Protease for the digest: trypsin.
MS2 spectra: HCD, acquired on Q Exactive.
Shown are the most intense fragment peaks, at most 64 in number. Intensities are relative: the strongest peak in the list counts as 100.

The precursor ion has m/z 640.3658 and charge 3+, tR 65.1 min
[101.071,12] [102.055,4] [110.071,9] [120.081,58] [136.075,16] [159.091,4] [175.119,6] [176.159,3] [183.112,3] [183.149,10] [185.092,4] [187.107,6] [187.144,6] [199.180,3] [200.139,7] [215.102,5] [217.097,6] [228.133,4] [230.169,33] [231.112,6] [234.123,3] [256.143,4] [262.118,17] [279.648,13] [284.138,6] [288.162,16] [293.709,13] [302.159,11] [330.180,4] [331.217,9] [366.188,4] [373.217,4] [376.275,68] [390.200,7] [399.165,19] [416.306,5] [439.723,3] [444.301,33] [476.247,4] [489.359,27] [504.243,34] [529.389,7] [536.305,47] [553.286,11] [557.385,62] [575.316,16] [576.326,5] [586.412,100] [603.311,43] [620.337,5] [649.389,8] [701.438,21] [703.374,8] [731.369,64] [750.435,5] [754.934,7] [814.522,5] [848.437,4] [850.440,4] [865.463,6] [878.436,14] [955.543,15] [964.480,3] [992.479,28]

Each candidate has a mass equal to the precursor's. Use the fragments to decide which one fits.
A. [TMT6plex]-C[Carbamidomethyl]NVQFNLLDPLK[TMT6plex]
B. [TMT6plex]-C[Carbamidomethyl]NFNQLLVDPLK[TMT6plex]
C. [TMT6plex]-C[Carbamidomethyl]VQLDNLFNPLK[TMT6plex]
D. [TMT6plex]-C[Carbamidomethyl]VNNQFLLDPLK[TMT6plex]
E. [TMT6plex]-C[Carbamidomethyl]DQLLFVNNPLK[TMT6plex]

A, which is [TMT6plex]-C[Carbamidomethyl]NVQFNLLDPLK[TMT6plex].

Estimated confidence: 99%
Assignments:
- y1, 376.28
- y2, 489.36
- y3, 586.41
- y3(2+), 293.71
- y4, 701.44
- y5, 814.52
- b1, 390.20
- b2, 504.24
- b3, 603.31
- b4, 731.37
- b5, 878.44
- b6, 992.48
- a2, 476.25
- a3, 575.32
- a4, 703.37
- a5, 850.44
- a6, 964.48
- internal VQ-CO, 200.14
- internal VQ, 228.13
- internal FN-CO, 234.12
- internal FN, 262.12
- imm. Q, 101.07
- imm. F, 120.08
- cleaved tag, 230.17